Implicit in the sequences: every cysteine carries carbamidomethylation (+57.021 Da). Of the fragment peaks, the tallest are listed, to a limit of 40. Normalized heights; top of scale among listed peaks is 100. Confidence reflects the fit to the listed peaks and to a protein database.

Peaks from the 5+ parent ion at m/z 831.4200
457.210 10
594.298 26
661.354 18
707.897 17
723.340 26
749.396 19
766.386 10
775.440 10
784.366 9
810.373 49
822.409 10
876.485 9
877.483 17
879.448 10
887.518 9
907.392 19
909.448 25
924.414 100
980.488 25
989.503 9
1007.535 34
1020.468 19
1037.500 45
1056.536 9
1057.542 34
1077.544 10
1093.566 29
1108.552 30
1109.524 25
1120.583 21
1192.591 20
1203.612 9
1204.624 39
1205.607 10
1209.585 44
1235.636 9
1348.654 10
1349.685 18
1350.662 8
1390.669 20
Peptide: AALPSHVVTMLDNFPTNLHPMSQLSAAVTALNSESNFAR via the M+1 peak - 0.75; or AALPSHVVTMLDNFPTN(deam)LHPMSQLSAAVTALNSESNFAR - 0.05; or AALPSHVVTMLDNFPTNLHPMSQ(deam)LSAAVTALNSESNFAR - 0.05
From protein: Citrate synthase, mitochondrial (CS, O75390)
Protein positions: 145-183
Observed mass: 4152.064 Da (M+1 peak)
Annotation, assuming the first: [(924.414, "y8"), (810.373, "y7"), (1037.500, "y9"), (1209.585, "y11"), (1007.535, "b10"), (594.298, "y5"), (723.340, "y6"), (1192.591, "y33+++"), (907.392, "y8-NH3"), (1020.468, "y9-NH3"), (1349.685, "b13"), (877.483, "b9 iso1"), (775.440, "b8"), (876.485, "b9"), (1235.636, "b12")]

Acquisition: Sample organism: Homo sapiens. The sample: strain: OVISE; material: cultured cells; genotype: ARID1A mutant with tet-inducible wild-type ARID1A; treatment: doxycycline (ARID1A induction); dose: 1 µg/ml; time: 96 h; medium: RPMI 1640 with 10% fetal calf serum. Enzyme used for proteolysis: trypsin. The fragments were produced by HCD.